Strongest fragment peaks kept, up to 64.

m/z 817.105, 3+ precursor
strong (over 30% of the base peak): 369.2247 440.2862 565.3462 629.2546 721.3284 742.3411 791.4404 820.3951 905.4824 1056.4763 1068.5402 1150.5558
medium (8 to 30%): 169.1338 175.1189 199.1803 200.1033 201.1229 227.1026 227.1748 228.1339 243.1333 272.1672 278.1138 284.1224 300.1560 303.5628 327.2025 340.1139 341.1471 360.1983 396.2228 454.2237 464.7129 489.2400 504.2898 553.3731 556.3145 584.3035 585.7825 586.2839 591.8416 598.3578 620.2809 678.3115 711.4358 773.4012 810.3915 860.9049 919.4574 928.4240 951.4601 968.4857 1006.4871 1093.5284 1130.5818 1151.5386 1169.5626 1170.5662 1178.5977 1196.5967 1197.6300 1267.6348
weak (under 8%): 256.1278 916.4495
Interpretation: ILGGVISAISEAAAQYNPEPVPPR (prob. 0.99)
Mods: none
Elemental formula: C110H177N29O34
Explained intensity: 39%
Backbone bonds with an ion: 13 of 23
Source protein: Calpain small subunit 1 (CAPNS1, P13135)
Location: 56-79
Species: Bos taurus
Residues whose order the peaks leave open: G3-V5, S7-A8, I9-A13, P18-E19, P20-V21
Peak labels: y1 at 175.1189 | a2 at 199.1803 | b2 at 227.1748 | int LGG at 228.1339 | y2 at 272.1672 | int LGGV at 327.2025 | int NPE at 341.1471 | y3 at 369.2247 | y7 2+ at 396.2228 | b5 at 440.2862 | b6 at 553.3731 | y5 at 565.3462 | b8 at 711.4358 | y7 at 791.4404 | y8 at 905.4824 | y9 at 1068.5402 | y10-H2O at 1178.5977 | y10 at 1196.5967 | y11 at 1267.6348

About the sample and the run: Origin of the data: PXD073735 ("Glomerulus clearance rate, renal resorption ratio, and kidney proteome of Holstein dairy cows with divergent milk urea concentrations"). The sample originates from Bos taurus. Conditions of this sample: strain: German Holstein; material: kidney cortex and medulla; medium: total mixed ration, 15% crude protein. Proteolysis was carried out with trypsin. Spectra were acquired on Q Exactive HF.